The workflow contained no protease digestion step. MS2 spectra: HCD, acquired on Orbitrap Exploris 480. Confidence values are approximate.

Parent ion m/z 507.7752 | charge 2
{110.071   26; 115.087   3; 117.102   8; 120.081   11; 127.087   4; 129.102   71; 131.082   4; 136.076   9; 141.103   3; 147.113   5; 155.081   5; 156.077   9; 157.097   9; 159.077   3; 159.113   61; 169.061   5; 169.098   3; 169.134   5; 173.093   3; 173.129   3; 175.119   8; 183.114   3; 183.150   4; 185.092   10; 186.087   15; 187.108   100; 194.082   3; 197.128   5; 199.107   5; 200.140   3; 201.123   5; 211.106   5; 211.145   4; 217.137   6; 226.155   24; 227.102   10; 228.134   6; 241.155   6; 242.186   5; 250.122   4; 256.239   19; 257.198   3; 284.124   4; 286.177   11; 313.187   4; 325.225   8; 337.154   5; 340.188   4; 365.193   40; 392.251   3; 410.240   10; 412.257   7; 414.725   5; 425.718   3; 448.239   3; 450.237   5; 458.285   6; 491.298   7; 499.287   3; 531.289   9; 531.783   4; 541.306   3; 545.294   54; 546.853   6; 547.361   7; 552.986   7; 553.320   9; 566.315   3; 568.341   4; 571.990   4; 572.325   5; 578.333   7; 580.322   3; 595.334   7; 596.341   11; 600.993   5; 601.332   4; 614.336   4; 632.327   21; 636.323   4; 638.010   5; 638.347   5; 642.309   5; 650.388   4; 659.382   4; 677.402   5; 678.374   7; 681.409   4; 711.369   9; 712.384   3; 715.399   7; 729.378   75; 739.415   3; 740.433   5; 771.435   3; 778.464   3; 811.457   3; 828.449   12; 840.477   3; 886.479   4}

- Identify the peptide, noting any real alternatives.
  - SVVPSPKVSD - 90%
- VSVCRSPVPA - 10%
Different peptides fit this precursor.

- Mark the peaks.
  157.097 int. PS-CO; 159.113 a2; 169.098 b2-H2O; 169.134 int. VP-CO; 185.092 int. PS; 187.108 b2; 197.128 int. VP; 226.155 int. PK; 286.177 b3; 313.187 int. SPK; 325.225 int. PKV; 365.193 y7++; 410.240 int. PSPK; 412.257 int. SPKV; 414.725 y8++; 448.239 y4; 545.294 y5; 596.341 int. PSPKVS; 632.327 y6; 677.402 b7-H2O; 678.374 b7-NH3; 711.369 y7-H2O; 729.378 y7; 828.449 y8

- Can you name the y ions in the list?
  y4, y5, y6, y7 and y8.

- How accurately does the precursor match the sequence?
  Against the calculated m/z of 507.7769, the error is -3.4 ppm.